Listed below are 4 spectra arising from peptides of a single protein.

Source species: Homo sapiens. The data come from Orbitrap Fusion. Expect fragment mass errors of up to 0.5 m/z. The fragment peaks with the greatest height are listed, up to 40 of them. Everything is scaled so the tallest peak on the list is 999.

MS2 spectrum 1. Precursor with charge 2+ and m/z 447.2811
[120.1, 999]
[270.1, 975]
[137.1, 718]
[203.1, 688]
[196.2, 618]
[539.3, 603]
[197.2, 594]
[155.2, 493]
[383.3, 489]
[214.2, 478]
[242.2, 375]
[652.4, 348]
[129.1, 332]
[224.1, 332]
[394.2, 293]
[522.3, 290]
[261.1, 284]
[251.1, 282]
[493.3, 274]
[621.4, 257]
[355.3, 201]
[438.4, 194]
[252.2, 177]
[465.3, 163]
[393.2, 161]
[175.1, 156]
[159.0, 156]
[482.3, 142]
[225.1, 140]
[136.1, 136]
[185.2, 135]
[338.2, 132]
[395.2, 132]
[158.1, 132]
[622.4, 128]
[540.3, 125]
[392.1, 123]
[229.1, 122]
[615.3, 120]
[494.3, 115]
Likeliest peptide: QILGVIDK[Label:13C(6)15N(2)] [near certain, 99%]
Interpreted peaks:
- y1-H2O, 137.1
- y1, 155.2
- a2, 214.2
- b2-H2O, 224.1
- b2, 242.2
- y2, 270.1
- b3-NH3, 338.2
- b3, 355.3
- y3, 383.3
- b4-H2O, 394.2
- p-H2O++, 438.4
- y4-NH3, 465.3
- y4, 482.3
- b5-H2O, 493.3
- y5-NH3, 522.3
- y5, 539.3
- y5 13C, 540.3
- y6, 652.4

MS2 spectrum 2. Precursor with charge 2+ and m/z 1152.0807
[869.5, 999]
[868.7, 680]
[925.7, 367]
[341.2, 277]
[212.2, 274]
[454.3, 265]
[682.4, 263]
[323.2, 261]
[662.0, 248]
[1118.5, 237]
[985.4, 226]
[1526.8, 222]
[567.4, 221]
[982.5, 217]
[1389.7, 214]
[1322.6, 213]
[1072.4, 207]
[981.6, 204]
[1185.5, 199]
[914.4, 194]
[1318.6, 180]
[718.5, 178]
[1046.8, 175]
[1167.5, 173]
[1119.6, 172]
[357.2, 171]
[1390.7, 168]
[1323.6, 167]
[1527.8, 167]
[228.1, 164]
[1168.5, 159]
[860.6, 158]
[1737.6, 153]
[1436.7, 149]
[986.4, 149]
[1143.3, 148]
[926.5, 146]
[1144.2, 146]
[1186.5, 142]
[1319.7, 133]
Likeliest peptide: LNEQYEHASIHLWDLLEGK[Label:13C(6)15N(2)] [near certain, 99%]
Interpreted peaks:
- y2, 212.2
- b2, 228.1
- y3-H2O, 323.2
- y3, 341.2
- b3, 357.2
- y4, 454.3
- y5, 567.4
- b11++, 662.0
- y6, 682.4
- b12++, 718.5
- y7 or b14++, 868.7
- b7, 914.4
- b15++, 925.7
- y8, 981.6
- b8, 985.4
- b8 13C, 986.4
- b9, 1072.4
- y9, 1118.5
- y9 13C, 1119.6
- p-H2O++, 1143.3
- b10-H2O, 1167.5
- b10, 1185.5
- b10 13C, 1186.5
- y11, 1318.6
- y11 13C, 1319.7
- b11, 1322.6
- b11 13C, 1323.6
- y12, 1389.7
- y12 13C, 1390.7
- y13, 1526.8
- y13 13C, 1527.8

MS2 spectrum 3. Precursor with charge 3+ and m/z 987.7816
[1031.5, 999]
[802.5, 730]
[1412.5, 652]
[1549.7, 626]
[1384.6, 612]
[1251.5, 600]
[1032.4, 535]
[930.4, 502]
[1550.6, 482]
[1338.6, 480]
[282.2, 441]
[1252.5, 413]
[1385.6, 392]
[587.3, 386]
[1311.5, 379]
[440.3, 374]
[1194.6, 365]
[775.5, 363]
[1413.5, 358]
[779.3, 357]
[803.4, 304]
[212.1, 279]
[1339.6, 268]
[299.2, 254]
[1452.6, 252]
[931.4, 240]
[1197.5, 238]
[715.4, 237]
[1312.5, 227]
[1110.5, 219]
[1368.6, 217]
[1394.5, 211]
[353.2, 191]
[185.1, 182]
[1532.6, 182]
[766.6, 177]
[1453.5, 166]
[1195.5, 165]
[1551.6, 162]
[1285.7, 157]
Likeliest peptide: GGYDGYR[Label:13C(6)15N(4)]PSFSNTPNSGYTQSQFSAPR[Label:13C(6)15N(4)] [near certain, 99%]
Interpreted peaks:
- y1, 185.1
- y2, 282.2
- y3, 353.2
- y4, 440.3
- y5, 587.3
- y6, 715.4
- y14-H2O++, 766.6
- y14++, 775.5
- b7, 779.3
- y7, 802.5
- y7 13C, 803.4
- y8, 930.4
- y8 13C, 931.4
- y9, 1031.5
- y9 13C, 1032.4
- b10, 1110.5
- y10, 1194.6
- y10 13C, 1195.5
- b11, 1197.5
- y11, 1251.5
- y11 13C, 1252.5
- b12, 1311.5
- b12 13C, 1312.5
- y12, 1338.6
- y12 13C, 1339.6
- b13-H2O, 1394.5
- b13, 1412.5
- b13 13C, 1413.5
- y13 or y26++, 1452.6
- y14-NH3, 1532.6
- y14, 1549.7
- y14 13C, 1550.6

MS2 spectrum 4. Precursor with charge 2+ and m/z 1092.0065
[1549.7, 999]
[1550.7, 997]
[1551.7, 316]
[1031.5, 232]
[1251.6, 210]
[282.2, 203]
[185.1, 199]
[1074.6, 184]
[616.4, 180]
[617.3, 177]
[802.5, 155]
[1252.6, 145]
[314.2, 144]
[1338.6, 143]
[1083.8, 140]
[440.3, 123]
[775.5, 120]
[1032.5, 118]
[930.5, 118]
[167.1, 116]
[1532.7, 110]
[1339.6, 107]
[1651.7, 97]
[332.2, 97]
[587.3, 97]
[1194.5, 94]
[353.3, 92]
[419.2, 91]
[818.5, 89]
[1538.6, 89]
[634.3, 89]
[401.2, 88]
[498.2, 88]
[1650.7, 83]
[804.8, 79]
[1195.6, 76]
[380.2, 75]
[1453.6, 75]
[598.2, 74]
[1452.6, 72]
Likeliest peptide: PSFSNTPNSGYTQSQFSAPR[Label:13C(6)15N(4)] [near certain, 99%]
Interpreted peaks:
- b2-H2O or y1-H2O, 167.1
- y1 or b2, 185.1
- y2, 282.2
- b3-H2O, 314.2
- b3, 332.2
- y3, 353.3
- b4-H2O, 401.2
- b4, 419.2
- y4, 440.3
- y5, 587.3
- y10++, 598.2
- b6-H2O, 616.4
- b6, 634.3
- y14++, 775.5
- y7, 802.5
- y8, 930.5
- y9, 1031.5
- y9 13C, 1032.5
- p-NH3++, 1083.8
- y10, 1194.5
- y10 13C, 1195.6
- y11, 1251.6
- y11 13C, 1252.6
- y12, 1338.6
- y12 13C, 1339.6
- y13, 1452.6
- y13 13C, 1453.6
- y14-NH3, 1532.7
- y14, 1549.7
- y14 13C, 1550.7
- y15, 1650.7
- y15 13C, 1651.7

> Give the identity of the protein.
Caprin-1 (CAPRIN1, Q14444).

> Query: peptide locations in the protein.
QILGVIDK (56-63), LNEQYEHASIHLWDLLEGK (203-221), GGYDGYRPSFSNTPNSGYTQSQFSAPR (634-660), PSFSNTPNSGYTQSQFSAPR (641-660).

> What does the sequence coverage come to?
54 of its 709 residues (8%).